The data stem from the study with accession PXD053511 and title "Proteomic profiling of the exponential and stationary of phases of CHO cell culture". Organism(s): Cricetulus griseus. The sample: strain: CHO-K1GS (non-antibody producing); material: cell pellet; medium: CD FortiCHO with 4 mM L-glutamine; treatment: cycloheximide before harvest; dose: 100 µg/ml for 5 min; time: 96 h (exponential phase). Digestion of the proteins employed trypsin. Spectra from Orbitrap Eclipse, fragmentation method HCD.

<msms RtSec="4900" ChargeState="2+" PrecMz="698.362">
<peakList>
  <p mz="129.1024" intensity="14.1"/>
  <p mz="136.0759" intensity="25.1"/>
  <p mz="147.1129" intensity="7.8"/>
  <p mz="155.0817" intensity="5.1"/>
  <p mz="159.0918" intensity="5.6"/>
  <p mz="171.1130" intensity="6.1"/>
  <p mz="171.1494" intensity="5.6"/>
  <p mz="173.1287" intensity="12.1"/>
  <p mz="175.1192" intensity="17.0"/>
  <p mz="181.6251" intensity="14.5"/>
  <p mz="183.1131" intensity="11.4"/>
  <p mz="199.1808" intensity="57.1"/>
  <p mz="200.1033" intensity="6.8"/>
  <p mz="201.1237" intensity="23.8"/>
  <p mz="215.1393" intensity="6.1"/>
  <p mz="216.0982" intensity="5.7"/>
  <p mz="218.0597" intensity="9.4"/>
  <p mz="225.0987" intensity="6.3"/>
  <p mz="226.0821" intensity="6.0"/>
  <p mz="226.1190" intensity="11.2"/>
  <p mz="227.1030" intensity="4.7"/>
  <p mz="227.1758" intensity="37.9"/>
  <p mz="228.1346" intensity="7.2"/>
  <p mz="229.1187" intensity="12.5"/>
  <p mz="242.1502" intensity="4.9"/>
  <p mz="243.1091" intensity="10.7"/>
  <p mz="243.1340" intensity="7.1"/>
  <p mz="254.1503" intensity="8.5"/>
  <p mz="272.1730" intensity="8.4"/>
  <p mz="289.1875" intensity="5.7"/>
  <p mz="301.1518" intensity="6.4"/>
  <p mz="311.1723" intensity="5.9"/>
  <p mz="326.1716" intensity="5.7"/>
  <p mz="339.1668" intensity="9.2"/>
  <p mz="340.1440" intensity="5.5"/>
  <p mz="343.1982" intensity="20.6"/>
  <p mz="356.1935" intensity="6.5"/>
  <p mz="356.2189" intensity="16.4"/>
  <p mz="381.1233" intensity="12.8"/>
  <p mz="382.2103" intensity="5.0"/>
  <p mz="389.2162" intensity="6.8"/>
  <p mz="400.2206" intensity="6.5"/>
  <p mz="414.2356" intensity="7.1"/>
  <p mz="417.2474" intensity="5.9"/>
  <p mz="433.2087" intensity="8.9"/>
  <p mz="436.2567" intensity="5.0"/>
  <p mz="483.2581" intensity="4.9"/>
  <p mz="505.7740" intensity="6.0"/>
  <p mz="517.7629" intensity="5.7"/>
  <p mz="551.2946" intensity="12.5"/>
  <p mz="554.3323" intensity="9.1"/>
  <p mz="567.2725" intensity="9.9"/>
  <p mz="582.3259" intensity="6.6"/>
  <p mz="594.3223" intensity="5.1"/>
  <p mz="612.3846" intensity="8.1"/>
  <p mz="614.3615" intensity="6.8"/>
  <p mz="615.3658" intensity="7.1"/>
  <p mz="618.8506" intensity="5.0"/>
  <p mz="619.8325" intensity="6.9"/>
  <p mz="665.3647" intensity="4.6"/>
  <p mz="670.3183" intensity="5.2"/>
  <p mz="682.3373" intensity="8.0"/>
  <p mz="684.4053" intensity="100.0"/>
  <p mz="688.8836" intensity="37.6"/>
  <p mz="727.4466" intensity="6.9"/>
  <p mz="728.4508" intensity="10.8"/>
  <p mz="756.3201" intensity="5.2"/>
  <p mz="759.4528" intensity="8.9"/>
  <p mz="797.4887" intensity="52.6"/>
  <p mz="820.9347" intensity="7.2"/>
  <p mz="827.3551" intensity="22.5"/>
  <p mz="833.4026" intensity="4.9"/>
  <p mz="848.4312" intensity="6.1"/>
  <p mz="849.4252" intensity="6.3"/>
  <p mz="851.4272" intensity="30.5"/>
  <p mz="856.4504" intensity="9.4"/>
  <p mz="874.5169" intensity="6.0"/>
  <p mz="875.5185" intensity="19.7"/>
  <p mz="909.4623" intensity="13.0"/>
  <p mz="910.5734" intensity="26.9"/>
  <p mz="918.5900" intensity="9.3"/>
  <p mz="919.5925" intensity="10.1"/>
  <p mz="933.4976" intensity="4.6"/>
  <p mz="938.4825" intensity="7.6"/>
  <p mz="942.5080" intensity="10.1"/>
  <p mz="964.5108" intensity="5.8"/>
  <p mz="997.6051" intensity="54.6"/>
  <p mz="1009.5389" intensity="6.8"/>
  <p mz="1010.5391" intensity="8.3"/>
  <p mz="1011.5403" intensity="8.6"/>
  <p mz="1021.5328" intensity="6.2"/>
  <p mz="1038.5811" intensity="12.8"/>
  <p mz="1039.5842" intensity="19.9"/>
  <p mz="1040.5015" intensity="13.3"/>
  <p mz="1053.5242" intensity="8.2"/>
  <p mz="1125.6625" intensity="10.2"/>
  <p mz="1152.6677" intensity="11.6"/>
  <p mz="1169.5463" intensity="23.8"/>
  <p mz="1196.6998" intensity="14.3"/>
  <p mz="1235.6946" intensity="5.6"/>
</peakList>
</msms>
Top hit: LLEMNLMHAPQV
Certainty: 99%
Modifications: none
Elemental formula: C61H102N16O17S2
Cleavages seen: 7 of 11
Measured neutral mass: 1394.709 Da
Annotation:
a2: 199.1808
b2: 227.1758
y2-H2O: 228.1346
y2-NH3: 229.1187
y3-NH3: 326.1716
y3: 343.1982
b3: 356.2189
y4: 414.2356
y5: 551.2946
y6: 682.3373
y8: 909.4623
y9: 1040.5015
b9: 1053.5242
y10: 1169.5463